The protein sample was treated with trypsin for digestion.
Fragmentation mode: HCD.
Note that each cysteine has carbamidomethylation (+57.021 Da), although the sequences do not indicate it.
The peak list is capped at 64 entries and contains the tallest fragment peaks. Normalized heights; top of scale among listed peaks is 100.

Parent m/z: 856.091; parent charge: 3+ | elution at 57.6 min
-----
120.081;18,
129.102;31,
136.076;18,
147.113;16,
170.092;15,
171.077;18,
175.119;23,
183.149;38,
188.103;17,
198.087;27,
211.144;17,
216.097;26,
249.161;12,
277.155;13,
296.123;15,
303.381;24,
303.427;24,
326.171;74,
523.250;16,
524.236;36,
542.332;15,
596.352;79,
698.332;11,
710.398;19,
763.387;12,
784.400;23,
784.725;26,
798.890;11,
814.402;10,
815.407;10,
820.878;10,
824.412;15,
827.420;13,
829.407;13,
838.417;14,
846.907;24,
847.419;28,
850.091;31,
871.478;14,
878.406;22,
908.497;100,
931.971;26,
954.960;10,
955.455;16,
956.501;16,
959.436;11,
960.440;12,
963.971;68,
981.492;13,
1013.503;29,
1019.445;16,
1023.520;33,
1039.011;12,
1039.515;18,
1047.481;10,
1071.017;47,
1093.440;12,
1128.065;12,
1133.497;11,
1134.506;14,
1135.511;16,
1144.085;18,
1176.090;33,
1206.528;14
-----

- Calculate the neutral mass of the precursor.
  Take the m/z, subtract 1.00728, multiply what remains by 3, and you get 2565.251 Da.

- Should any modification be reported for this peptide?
  Yes; oxidation on M12.

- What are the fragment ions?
  175.119 (y1+), 183.149 (int(PI-CO)), 188.103 (a2+), 198.087 (b2-H2O+), 211.144 (int(PI)), 216.097 (b2+), 296.123 (b3-NH3+), 326.171 (int(PID)), 523.250 (b5-H2O+), 524.236 (b5-NH3+), 596.352 (y5+), 710.398 (y6+), 763.387 (y13++), 820.878 (b15-H2O++), 827.420 (y14++), 850.091 (prec-H2O+++), 878.406 (b16++), 908.497 (y8+), 931.971 (y17-CH4SO++), 954.960 (y17-H2O++), 955.455 (y17-NH3++), 963.971 (y17++), 1013.503 (y18++), 1023.520 (y9+), 1039.011 (y19-CH4SO++), 1039.515 (y19-CH4SO++ M+1), 1071.017 (y19++), 1144.085 (y21-CH4SO++), 1176.090 (y21++)

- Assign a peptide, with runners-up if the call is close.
  * QSPIDVGTDQVM(ox)QKDPTNPPNLR	99%